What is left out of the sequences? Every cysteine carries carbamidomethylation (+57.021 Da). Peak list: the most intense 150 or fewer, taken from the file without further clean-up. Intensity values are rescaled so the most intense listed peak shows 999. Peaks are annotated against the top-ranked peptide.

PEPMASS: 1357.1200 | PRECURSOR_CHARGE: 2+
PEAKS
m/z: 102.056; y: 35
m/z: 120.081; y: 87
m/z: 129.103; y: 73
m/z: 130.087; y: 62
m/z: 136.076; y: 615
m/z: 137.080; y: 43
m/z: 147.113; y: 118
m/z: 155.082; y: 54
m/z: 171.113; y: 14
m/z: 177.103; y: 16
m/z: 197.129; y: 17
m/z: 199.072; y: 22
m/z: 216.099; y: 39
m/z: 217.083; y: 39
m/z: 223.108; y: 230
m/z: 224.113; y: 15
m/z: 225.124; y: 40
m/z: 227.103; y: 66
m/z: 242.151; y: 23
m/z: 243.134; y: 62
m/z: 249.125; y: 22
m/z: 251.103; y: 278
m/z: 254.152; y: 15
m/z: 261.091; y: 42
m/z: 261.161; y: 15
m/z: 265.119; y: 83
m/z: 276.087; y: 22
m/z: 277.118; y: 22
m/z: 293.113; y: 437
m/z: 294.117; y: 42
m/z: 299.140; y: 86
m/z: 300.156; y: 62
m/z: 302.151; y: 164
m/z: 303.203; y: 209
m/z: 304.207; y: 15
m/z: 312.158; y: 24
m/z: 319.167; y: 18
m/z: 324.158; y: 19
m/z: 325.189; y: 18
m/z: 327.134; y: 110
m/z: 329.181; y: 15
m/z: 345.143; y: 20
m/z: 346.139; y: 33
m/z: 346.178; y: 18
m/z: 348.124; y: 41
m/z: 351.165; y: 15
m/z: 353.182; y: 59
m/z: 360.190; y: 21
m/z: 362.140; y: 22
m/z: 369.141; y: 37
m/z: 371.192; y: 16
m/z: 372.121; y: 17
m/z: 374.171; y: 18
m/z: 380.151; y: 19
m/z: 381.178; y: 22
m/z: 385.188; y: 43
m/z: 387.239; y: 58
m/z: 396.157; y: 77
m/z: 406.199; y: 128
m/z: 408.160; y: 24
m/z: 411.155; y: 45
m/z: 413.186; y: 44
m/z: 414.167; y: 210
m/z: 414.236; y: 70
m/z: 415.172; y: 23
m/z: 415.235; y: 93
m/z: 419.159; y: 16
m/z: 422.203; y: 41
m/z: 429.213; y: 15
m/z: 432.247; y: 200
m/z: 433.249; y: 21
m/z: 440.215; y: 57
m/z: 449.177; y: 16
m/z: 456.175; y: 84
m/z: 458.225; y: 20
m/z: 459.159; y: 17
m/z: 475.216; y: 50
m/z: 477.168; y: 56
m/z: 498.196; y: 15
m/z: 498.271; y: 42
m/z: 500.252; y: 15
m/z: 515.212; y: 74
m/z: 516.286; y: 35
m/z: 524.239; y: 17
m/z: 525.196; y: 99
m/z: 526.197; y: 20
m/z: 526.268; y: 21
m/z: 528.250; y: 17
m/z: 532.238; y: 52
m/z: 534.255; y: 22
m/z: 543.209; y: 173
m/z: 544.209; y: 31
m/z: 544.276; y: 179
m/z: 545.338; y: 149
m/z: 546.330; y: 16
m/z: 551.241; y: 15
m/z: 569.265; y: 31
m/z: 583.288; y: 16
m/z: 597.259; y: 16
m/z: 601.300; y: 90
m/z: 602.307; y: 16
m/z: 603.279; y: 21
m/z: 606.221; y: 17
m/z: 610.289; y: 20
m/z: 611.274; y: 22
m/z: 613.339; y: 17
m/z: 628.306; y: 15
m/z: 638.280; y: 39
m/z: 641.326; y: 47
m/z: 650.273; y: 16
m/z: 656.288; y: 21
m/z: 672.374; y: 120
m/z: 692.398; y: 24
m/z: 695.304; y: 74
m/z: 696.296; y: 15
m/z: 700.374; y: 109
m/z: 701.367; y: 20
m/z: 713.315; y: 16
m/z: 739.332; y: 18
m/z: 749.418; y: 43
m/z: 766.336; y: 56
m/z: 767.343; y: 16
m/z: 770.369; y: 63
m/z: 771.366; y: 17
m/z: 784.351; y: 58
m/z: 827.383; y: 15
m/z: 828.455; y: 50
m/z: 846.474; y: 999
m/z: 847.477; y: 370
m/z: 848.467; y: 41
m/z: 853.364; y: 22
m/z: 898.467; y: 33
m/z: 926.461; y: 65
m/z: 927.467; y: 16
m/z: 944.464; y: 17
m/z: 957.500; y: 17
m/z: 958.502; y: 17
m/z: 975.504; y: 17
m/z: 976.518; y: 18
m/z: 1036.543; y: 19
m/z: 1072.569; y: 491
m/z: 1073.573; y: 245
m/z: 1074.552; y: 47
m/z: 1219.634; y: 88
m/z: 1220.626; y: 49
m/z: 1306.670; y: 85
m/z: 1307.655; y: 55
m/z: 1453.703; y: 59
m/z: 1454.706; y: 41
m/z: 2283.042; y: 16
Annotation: 147.113 y1, 303.203 y3, 432.247 y4, 692.398 y6, 749.418 y7, 846.474 y8, 1072.569 y10, 1219.634 y11, 1306.670 y12, 251.103 b2, 414.167 b3, 543.209 b4, 656.288 b5, 713.315 b6, 784.351 b7, 129.103 y1-H2O, 130.087 y1-NH3, 414.236 y4-H2O, 828.455 y8-H2O, 957.500 y9-H2O, 2283.042 y21-NH3, 396.157 b3-H2O, 525.196 b4-H2O, 638.280 b5-H2O, 695.304 b6-H2O, 766.336 b7-H2O, 223.108 a2, 515.212 a4, 155.082 int(PG), 171.113 int(LG), 199.072 int(SE-H2O), 216.099 int(GAS), 217.083 int(SE), 225.124 int(EL-H2O), 227.103 int(PE), 242.151 int(LGA), 243.134 int(EL), 249.125 int(EF-CO), 261.091 int(EM), 261.161 int(FL), 265.119 int(YE-CO), 277.118 int(EF), 293.113 int(YE), 299.140 int(YY-CO), 300.156 int(ELG), 302.151 int(PGF), 324.158 int(PEP), 327.134 int(YY), 329.181 int(LGAS), 345.143 int(GASE), 348.124 int(SEM), 371.192 int(ELGA), 374.171 int(FPE), 381.178 int(PEPG), 406.199 int(YEL), 408.160 int(MEF), 415.235 int(PGFL), 419.159 int(ASEM), 456.175 int(YYE), 477.168 int(SEME), 528.250 int(PEPGF), 544.276 int(PGFLE), 569.265 int(YYEL), 601.300 int(PGFLEG), 641.326 int(PEPGFL), 102.056 Imm-E, 120.081 Imm-F, 136.076 Imm-Y, 137.080 Imm-Y isotope, 224.113 a2 isotope, 294.117 int(YE) isotope, 304.207 y3 isotope, 415.172 b3 isotope, 433.249 y4 isotope, 526.197 b4-H2O isotope, 544.209 b4 isotope, 602.307 int(PGFLEG) isotope, 767.343 b7-H2O isotope, 847.477 y8 isotope, 958.502 y9-H2O isotope, 1073.573 y10 isotope
Ranked matches:
1. SYYELGASEMEFSFPEPGFLEGVK, probability 0.99
Modified residues: none | Formula: C126H177N25O40S | Calculated monoisotopic mass: 2712.2305 Da | Explained intensity: 78% | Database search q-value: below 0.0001 | Organism: Neurospora crassa | Precursor neutral mass: 2712.225 Da | Order taken from the database: S1-Y2, S8-F12, P15-E16, F19-L20, G22-V23

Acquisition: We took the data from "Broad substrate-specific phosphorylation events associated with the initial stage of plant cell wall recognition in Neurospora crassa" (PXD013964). Biological source: Neurospora crassa. The sample: strain: FGSC 2489; genotype: wild type; medium: Vogel's salts, pre-grown on 2% sucrose; treatment: cellobiose; dose: 0.5%; time: 2 minute. Protease for the digest: trypsin. The instrument in this experiment was Q Exactive.